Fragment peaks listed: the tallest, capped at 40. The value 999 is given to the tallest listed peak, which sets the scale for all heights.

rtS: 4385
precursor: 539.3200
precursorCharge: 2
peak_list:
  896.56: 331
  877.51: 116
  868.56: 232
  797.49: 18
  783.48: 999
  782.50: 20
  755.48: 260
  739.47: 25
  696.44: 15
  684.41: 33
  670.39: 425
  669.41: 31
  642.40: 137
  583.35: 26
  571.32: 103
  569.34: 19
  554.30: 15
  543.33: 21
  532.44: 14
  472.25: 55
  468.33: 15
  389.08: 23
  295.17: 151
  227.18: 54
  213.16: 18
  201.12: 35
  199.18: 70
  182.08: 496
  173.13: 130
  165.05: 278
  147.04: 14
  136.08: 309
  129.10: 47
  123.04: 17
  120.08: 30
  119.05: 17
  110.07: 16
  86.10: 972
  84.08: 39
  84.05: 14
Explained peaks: 182.08 = y1 +Y, 295.17 = y2 +L, 877.51 = y7, 201.12 = b2 +TV, 472.25 = b4 +DR, 571.32 = b5 +V, 670.39 = b6 +V, 783.48 = b7 +L, 896.56 = b8 +L, 554.30 = b5-NH3, 173.13 = a2, 543.33 = a5, 642.40 = a6, 755.48 = a7, 868.56 = a8, 199.18 = LL-CO internal, 213.16 = VL internal, 227.18 = LL internal, 468.33 = RVVL internal, 86.10 = imm L/I, 136.08 = imm Y
Peptide call: TVDRVVLLY, 0.99
Modifications: none
Chemical formula: C50H84N12O14
Calculated mass: 1076.6230 Da
Precursor mass error: +2.3 ppm
Intensity explained: 88%
Taxon: Homo sapiens

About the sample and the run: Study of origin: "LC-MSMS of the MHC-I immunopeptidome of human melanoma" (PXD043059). The origin of the sample is Homo sapiens. These peptides were analyzed without prior protease digestion. The instrument was orbitrap.